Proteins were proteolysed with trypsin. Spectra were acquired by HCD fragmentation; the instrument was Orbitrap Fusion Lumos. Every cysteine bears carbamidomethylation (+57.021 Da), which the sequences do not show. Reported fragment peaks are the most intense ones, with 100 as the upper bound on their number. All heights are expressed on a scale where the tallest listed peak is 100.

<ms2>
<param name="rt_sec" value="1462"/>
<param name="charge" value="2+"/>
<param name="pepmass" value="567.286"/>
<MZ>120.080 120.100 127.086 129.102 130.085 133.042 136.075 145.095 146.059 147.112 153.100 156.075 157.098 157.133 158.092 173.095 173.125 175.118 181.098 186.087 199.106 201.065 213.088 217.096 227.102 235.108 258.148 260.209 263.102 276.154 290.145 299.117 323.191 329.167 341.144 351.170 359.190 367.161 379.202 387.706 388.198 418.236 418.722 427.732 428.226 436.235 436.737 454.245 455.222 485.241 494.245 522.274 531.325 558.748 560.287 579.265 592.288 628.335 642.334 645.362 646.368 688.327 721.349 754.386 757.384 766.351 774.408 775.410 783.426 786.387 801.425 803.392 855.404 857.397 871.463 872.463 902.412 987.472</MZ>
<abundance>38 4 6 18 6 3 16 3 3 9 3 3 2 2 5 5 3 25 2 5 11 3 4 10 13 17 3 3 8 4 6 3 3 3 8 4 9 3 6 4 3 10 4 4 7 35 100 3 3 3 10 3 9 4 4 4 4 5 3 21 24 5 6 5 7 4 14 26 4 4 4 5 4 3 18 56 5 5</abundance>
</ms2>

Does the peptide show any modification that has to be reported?
No reportable modification.

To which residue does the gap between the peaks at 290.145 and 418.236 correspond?
The gap is 128.091, which matches lysine (K), residue mass 128.095.

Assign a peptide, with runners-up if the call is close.
FDPENIKDR (probable, 90%)

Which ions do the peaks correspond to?
y1 = 175.118; y2 = 290.145; y3 = 418.236; y4 = 531.325; y5 = 645.362; y5++ = 323.191; y6 = 774.408; y6++ = 387.706; y7 = 871.463; y7++ = 436.235; b2 = 263.102; y1-NH3 = 158.092; y5-NH3 = 628.335; y6-NH3 = 757.384; y8-NH3++ = 485.241; a2 = 235.108; internal PEN = 341.144; Imm-F = 120.080

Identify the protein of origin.
Cytochrome P450 CYP4F15 (Cyp4f15, Q99N18), residues 457 to 465.